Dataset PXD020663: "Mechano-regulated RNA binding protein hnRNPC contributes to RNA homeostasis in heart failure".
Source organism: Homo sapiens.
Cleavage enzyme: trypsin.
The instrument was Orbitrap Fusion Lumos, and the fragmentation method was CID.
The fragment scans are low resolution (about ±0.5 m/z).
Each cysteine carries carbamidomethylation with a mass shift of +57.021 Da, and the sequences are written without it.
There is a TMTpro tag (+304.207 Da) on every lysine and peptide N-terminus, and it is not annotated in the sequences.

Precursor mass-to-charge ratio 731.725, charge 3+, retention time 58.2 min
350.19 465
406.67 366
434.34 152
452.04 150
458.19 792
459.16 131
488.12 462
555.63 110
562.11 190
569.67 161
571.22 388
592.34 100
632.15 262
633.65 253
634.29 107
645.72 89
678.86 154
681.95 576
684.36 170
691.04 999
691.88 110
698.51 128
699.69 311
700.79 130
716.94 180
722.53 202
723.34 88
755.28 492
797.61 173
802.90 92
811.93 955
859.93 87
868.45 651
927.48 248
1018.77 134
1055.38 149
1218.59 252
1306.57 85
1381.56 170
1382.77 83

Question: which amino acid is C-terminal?
R = arginine.

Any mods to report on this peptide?
No, there is none to report.

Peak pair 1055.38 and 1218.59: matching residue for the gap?
The gap amounts to 163.21; the matching residue is tyrosine (Y) at residue mass 163.06.

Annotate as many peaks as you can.
- 458.19: y(4)
- 571.22: y(5) +L
- 684.36: y(6) +L
- 927.48: y(8) +DQ
- 1055.38: y(9) +Q
- 1218.59: y(10) +Y
- 434.34: b(1) +E
- 562.11: b(2) +Q
- 350.19: b(3)++ +H
- 488.12: b(5)++ +LY
- 569.67: b(6)++ +Y
- 633.65: b(7)++ +Q
- 755.28: b(9)++ +DQ
- 811.93: b(10)++ +L
- 868.45: b(11)++ +L
- 802.90: b(10)-H2O++
- 406.67: y(7)++ or b(4)++
- 691.04: y(11)++ or b(8)++
- 859.93: b(11)-NH3++ or b(11)-H2O++
- 1381.56: b(8) or y(11)
- 459.16: y(4) M+1

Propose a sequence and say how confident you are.
EQHLYYQDQLLPVSR
Confidence: confident

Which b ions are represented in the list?
b1, b2, b3, b5, b6, b7, b9, b10 and b11.

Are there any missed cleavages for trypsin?
Zero missed sites.